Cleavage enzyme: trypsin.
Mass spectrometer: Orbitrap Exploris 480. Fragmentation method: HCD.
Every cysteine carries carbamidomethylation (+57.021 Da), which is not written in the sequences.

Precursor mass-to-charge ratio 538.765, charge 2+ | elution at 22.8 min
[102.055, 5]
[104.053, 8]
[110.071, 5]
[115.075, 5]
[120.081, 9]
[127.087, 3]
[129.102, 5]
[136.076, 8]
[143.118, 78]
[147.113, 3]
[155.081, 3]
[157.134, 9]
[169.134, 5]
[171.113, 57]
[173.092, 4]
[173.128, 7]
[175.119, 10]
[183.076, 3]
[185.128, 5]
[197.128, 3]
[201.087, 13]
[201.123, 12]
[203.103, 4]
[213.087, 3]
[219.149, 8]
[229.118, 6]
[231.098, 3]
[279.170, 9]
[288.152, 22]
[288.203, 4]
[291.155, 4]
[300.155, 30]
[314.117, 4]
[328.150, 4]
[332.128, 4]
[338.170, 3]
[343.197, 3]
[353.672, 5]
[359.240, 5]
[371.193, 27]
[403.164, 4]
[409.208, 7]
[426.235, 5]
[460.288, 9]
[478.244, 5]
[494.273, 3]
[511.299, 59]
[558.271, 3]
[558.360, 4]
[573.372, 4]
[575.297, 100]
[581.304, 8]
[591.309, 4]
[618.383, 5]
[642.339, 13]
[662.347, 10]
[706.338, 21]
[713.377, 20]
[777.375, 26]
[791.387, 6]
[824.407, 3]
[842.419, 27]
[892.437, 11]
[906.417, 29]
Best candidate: AVEAMPGVM(ox)R
ID confidence: almost certain
Alternative assignments: nothing close
Modifications: oxidation on M9
Elemental formula: C44H77N13O14S2
Calculated mass: 1075.5154 Da
Intensity explained: 76%
Bonds covered: 6 of 9
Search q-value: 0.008
Precursor neutral mass: 1075.515 Da
Residues whose order the peaks leave open: A1-V2, G7-M9
Annotated peaks:
y1: 175.119
y4: 478.244
y5: 575.297
y5++: 288.152
y6: 706.338
y6++: 353.672
y7: 777.375
y8: 906.417
b2: 171.113
b3: 300.155
b4: 371.193
y5-CH4SO: 511.299
y5-NH3: 558.271
y6-CH4SO: 642.339
y7-CH4SO: 713.377
y8-CH4SO: 842.419
a2: 143.118
a4: 343.197
PG-CO internal: 127.087
PG internal: 155.081
EA-CO internal: 173.092
EA-H2O internal: 183.076
EA internal: 201.087
VE-CO internal: 201.123
VE internal: 229.118
EAM-H2O internal: 314.117
EAM internal: 332.128
Imm-E: 102.055
Imm-M: 104.053